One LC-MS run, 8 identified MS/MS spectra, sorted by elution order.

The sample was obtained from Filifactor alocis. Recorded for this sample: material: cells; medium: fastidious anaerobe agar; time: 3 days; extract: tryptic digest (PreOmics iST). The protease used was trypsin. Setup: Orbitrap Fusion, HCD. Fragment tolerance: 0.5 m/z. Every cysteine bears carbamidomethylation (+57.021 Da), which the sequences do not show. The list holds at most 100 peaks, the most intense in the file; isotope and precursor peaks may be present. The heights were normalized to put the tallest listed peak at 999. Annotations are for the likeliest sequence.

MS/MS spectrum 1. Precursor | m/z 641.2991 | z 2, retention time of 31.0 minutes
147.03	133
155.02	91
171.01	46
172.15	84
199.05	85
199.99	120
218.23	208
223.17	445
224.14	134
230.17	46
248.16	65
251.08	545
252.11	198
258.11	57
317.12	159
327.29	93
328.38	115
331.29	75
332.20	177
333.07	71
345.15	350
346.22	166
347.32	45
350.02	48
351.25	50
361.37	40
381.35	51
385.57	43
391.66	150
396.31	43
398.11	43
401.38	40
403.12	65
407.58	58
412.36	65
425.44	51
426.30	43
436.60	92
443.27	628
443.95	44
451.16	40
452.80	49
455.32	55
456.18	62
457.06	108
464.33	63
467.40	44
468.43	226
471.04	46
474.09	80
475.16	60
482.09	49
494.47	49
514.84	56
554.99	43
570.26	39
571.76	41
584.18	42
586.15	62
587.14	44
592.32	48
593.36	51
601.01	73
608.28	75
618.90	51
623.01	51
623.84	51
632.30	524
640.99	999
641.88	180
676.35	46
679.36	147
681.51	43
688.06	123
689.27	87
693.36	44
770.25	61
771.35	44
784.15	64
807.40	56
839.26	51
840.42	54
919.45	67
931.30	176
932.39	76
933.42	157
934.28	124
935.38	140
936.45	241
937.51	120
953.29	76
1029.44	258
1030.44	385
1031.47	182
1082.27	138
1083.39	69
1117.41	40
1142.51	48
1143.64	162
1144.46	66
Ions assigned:
| m/z | ion |
|---|---|
| 147.03 | y1+ +K |
| 218.23 | y2+ +A |
| 331.29 | y3+ +L |
| 494.47 | y4+ +Y |
| 608.28 | y5+ +N |
| 679.36 | y6+ +A |
| 839.26 | y7+ +C |
| 953.29 | y8+ +N |
| 199.99 | b2+ +QA |
| 443.27 | b4+ +EN |
| 586.15 | b5-NH3+ |
| 770.25 | b7-H2O+ |
| 933.42 | b8-H2O+ |
| 1117.41 | b10-H2O+ |
| 172.15 | a2+ |
| 632.30 | parent-H2O++ |
Candidates, best first:
1. QAENCANYLAK 99%
Precursor error: +1.3 ppm
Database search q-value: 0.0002
Protein's organism: Filifactor alocis

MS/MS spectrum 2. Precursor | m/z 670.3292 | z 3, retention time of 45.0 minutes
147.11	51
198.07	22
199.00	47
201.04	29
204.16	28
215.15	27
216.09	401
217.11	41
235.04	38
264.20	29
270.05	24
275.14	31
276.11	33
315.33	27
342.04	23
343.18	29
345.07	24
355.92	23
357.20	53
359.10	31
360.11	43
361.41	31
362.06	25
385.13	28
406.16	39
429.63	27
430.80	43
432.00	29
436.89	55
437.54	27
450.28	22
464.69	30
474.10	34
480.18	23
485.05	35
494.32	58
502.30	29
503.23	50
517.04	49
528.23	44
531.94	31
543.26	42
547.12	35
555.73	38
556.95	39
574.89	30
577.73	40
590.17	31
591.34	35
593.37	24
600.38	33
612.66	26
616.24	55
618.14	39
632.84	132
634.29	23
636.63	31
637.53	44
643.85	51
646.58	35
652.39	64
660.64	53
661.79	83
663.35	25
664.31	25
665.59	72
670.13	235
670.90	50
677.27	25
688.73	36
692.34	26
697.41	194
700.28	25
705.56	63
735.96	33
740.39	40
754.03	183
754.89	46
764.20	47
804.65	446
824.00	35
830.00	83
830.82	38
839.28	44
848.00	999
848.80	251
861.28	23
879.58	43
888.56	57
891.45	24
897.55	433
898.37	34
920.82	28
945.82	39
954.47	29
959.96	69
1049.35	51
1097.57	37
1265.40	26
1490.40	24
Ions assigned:
| m/z | ion |
|---|---|
| 494.32 | y8++ |
| 632.84 | y10++ +YN |
| 697.41 | y11++ +E |
| 754.03 | y12++ +L |
| 804.65 | y13++ +T |
| 848.00 | y14++ +S |
| 897.55 | y15++ +V |
| 954.47 | y16++ +N |
| 216.09 | b2+ +TN |
| 616.24 | b6+ |
| 198.07 | b2-H2O+ |
Candidates, best first:
1. TNVSTLEYNDRNQEIGR 99%
Precursor error: +2.4 ppm
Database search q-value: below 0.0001
Protein's organism: Filifactor alocis

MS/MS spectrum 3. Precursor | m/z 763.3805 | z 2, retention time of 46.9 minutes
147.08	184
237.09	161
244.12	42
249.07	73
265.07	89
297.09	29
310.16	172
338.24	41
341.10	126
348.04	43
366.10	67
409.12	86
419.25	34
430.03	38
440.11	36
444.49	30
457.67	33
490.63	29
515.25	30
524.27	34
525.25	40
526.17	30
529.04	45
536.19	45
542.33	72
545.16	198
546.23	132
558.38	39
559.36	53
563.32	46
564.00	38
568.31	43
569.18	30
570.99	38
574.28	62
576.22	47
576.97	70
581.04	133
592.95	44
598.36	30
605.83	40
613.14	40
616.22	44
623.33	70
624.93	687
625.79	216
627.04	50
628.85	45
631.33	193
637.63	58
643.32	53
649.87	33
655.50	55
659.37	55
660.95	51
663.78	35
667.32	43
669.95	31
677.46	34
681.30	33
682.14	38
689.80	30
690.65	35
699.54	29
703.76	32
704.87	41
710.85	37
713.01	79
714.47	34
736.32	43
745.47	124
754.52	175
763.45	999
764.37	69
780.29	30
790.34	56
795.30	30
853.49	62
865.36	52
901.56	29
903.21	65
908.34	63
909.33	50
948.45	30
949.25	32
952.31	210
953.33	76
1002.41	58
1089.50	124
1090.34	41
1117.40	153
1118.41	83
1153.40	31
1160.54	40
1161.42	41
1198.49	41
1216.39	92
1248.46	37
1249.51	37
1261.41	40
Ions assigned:
| m/z | ion |
|---|---|
| 147.08 | y1+ +K |
| 310.16 | y2+ +Y |
| 524.27 | y4+ +DV |
| 623.33 | y5+ +V |
| 736.32 | y6+ +I |
| 865.36 | y7+ +E |
| 952.31 | y8+ +S |
| 1089.50 | y9+ +H |
| 545.16 | y9++ |
| 1160.54 | y10+ +A |
| 581.04 | y10++ |
| 631.33 | y11++ +T |
| 713.01 | y12++ +Y |
| 265.07 | b2+ +TY |
| 366.10 | b3+ +T |
| 574.28 | b5+ +AH |
| 790.34 | b7+ +SE |
| 1002.41 | b9+ +IV |
| 1117.40 | b10+ +D |
| 1216.39 | b11+ +V |
| 348.04 | b3-H2O+ |
| 419.25 | b4-H2O+ |
| 643.32 | b6-H2O+ |
| 1198.49 | b11-H2O+ |
| 237.09 | a2+ |
| 409.12 | y3+ or a4+ |
| 754.52 | parent-H2O++ |
| 953.33 | y8+ iso1 |
| 1090.34 | y9+ iso1 |
| 1118.41 | b10+ iso1 |
Candidates, best first:
1. TYTAHSEIVDVYK 99%
Precursor error: +0.3 ppm
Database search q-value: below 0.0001
Protein's organism: Filifactor alocis

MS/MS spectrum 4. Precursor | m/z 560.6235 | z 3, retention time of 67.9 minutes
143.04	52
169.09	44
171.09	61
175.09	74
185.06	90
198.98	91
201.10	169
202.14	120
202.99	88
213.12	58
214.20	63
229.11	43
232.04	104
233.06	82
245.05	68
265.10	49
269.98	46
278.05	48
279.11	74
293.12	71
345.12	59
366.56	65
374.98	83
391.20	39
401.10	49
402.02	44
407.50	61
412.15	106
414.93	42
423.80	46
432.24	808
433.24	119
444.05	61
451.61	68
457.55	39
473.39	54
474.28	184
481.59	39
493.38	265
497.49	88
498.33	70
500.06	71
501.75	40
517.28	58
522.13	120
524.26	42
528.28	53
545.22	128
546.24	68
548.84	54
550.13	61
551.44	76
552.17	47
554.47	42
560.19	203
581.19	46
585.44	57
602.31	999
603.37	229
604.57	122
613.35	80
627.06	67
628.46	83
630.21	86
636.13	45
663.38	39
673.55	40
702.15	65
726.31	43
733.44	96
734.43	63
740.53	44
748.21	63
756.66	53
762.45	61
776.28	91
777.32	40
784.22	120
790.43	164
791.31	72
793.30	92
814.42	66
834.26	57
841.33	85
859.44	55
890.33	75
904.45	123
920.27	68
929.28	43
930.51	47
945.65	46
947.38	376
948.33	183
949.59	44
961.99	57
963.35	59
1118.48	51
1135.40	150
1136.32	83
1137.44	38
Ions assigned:
| m/z | ion |
|---|---|
| 175.09 | y1+ +R |
| 232.04 | y2+ +G |
| 345.12 | y3+ +I |
| 432.24 | y4+ +S |
| 545.22 | y5+ +I |
| 602.31 | y6+ +G |
| 733.44 | y7+ +M |
| 790.43 | y8+ +G |
| 904.45 | y9+ +N |
| 726.31 | y13++ |
| 784.22 | y14++ +D |
| 229.11 | b2+ +LD |
| 500.06 | b4+ +RD |
| 613.35 | b5+ +L |
| 776.28 | b6+ +Y |
| 890.33 | b7+ +N |
| 947.38 | b8+ +G |
| 474.28 | b8++ |
| 1135.40 | b10+ +MG |
| 201.10 | a2+ |
| 433.24 | y4+ iso1 |
| 603.37 | y6+ iso1 |
| 777.32 | b6+ iso1 |
| 791.31 | y8+ iso1 |
| 948.33 | b8+ iso1 |
| 1136.32 | b10+ iso1 |
Candidates, best first:
1. LDRDLYNGMGISIGR 99%
Precursor error: +1.5 ppm
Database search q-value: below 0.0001
Protein's organism: Filifactor alocis

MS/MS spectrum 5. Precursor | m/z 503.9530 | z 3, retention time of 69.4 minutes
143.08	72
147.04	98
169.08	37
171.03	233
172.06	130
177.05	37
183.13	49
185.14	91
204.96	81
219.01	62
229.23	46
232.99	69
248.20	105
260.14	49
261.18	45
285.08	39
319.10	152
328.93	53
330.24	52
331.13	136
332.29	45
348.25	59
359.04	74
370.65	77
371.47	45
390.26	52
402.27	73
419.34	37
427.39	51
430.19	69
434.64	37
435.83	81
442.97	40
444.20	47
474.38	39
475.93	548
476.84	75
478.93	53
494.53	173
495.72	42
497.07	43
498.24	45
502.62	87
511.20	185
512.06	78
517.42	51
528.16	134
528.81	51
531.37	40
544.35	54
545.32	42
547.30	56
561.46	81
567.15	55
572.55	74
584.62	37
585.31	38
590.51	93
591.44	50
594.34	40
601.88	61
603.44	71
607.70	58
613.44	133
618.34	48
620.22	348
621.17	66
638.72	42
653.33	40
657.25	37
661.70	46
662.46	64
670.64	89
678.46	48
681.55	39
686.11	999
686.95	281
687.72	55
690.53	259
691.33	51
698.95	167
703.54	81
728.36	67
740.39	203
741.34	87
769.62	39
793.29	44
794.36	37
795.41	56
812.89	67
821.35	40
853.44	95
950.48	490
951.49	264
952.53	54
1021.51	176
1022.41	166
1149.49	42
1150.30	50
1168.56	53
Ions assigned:
| m/z | ion |
|---|---|
| 147.04 | y1+ +K |
| 248.20 | y2+ +T |
| 740.39 | y6+ |
| 853.44 | y7+ +I |
| 427.39 | y7++ |
| 950.48 | y8+ +P |
| 475.93 | y8++ |
| 1021.51 | y9+ +A |
| 511.20 | y9++ |
| 1168.56 | y10+ +F |
| 613.44 | y11++ +G |
| 670.64 | y12++ +N |
| 698.95 | y13++ +G |
| 171.03 | b2+ +LG |
| 285.08 | b3+ +N |
| 657.25 | b7+ |
| 1149.49 | b11+ |
| 741.34 | y6+ iso1 |
| 951.49 | y8+ iso1 |
Candidates, best first:
1. LGNGFAPIHELLTK 99%
Precursor error: +1.4 ppm
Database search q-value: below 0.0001
Protein's organism: Filifactor alocis

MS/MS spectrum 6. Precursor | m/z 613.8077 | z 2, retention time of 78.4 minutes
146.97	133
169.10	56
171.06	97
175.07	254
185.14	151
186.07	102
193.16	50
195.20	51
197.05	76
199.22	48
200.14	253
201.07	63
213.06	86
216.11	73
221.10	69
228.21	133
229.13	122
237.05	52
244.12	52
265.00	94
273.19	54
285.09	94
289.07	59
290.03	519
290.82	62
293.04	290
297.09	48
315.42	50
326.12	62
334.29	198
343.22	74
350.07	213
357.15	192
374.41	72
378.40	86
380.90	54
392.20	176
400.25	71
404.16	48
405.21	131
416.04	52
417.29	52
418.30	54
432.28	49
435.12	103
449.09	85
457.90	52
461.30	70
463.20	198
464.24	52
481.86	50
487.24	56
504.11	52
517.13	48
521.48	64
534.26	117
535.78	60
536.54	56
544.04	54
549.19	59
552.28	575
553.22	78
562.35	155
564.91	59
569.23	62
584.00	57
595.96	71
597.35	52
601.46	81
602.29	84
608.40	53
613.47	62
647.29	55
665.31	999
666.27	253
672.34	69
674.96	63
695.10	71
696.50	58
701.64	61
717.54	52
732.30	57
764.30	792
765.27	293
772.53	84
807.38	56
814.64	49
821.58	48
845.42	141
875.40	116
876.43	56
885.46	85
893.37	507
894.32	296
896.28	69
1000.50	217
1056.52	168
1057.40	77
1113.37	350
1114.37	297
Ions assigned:
| m/z | ion |
|---|---|
| 175.07 | y1+ +R |
| 290.03 | y2+ +D |
| 405.21 | y3+ +D |
| 552.28 | y4+ +F |
| 665.31 | y5+ +L |
| 764.30 | y6+ +V |
| 893.37 | y7+ +E |
| 1056.52 | y8+ +Y |
| 1113.37 | y9+ +G |
| 171.06 | b2+ +LG |
| 334.29 | b3+ +Y |
| 463.20 | b4+ +E |
| 562.35 | b5+ +V |
| 273.19 | y2-NH3+ |
| 875.40 | y7-H2O+ |
| 435.12 | a4+ |
| 534.26 | y4-H2O+ or a5+ |
| 464.24 | b4+ iso1 |
| 553.22 | y4+ iso1 |
| 666.27 | y5+ iso1 |
| 765.27 | y6+ iso1 |
| 894.32 | y7+ iso1 |
| 1057.40 | y8+ iso1 |
| 1114.37 | y9+ iso1 |
Candidates, best first:
1. LGYEVLFDDR 99%
Precursor error: +2.4 ppm
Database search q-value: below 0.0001
Protein's organism: Filifactor alocis

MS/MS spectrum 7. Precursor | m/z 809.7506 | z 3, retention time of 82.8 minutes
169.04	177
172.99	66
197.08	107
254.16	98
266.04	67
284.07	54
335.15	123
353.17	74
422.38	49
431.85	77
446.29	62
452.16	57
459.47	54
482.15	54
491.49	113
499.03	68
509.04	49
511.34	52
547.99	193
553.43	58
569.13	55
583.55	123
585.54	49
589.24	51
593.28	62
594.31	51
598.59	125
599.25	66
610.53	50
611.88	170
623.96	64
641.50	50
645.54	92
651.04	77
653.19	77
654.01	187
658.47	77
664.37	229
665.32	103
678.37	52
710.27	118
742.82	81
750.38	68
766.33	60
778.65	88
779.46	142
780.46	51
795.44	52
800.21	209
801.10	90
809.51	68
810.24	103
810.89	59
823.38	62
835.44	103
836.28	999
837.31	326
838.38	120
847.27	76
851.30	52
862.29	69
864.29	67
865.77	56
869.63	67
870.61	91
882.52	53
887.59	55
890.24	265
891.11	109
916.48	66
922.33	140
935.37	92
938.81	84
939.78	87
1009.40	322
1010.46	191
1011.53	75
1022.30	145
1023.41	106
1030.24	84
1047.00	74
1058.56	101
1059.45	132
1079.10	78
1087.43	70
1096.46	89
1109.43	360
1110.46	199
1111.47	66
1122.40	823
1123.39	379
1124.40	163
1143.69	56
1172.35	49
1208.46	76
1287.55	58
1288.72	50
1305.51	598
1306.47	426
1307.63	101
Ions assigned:
| m/z | ion |
|---|---|
| 446.29 | y4+ |
| 593.28 | y5+ +F |
| 664.37 | y6+ +A |
| 836.28 | y8+ +GD |
| 935.37 | y9+ +V |
| 1022.30 | y10+ +S |
| 1109.43 | y11+ +S |
| 1208.46 | y12+ +V |
| 1305.51 | y13+ +P |
| 653.19 | y13++ |
| 710.27 | y14++ +I |
| 172.99 | b2+ +AT |
| 862.29 | b8+ |
| 1009.40 | b9+ +F |
| 1122.40 | b10+ +I |
| 882.52 | b17++ |
| 1287.55 | y13-H2O+ |
| 665.32 | y6+ iso1 |
| 837.31 | y8+ iso1 |
| 1010.46 | b9+ iso1 |
| 1023.41 | y10+ iso1 |
| 1110.46 | y11+ iso1 |
| 1123.39 | b10+ iso1 |
| 1288.72 | y13-H2O+ iso1 |
| 1306.47 | y13+ iso1 |
Candidates, best first:
1. ATVTADRM[+15.9949]FIPVSSVGDAFGLTR 99%
Precursor error: +1.5 ppm
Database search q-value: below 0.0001
Protein's organism: Filifactor alocis

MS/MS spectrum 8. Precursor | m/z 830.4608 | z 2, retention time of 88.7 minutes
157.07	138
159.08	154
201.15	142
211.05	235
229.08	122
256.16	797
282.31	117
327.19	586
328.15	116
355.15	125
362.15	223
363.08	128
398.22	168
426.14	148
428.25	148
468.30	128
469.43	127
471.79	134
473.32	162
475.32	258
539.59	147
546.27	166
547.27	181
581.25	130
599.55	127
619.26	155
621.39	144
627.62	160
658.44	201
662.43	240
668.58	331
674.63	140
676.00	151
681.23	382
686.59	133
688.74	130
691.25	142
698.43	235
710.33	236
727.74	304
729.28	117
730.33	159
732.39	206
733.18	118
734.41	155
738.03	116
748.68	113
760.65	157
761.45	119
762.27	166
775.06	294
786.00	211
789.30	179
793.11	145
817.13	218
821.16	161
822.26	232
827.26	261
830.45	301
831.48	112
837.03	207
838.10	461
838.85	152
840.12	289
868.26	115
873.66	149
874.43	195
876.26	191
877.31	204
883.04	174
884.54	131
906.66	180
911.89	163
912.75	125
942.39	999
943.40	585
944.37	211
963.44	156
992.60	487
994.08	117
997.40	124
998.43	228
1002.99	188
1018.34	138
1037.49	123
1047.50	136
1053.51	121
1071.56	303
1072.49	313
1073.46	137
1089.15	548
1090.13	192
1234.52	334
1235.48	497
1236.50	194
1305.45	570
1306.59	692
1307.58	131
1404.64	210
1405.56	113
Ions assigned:
| m/z | ion |
|---|---|
| 362.15 | y4+ |
| 475.32 | y5+ +I |
| 546.27 | y6+ +A |
| 732.39 | y7+ +W |
| 942.39 | y9+ +PI |
| 471.79 | y9++ |
| 1071.56 | y10+ +E |
| 1234.52 | y11+ +Y |
| 1305.45 | y12+ +A |
| 1404.64 | y13+ +V |
| 157.07 | b2+ +GV |
| 256.16 | b3+ +V |
| 355.15 | b4+ +V |
| 426.14 | b5+ +A |
| 1053.51 | y10-H2O+ |
| 327.19 | a4+ |
| 398.22 | a5+ |
| 159.08 | imm. W |
| 943.40 | y9+ iso1 |
| 1405.56 | y13+ iso1 |
Candidates, best first:
1. GVVVAYEPIWAIGTGK 99%
Precursor error: +2.3 ppm
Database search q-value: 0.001
Protein's organism: Filifactor alocis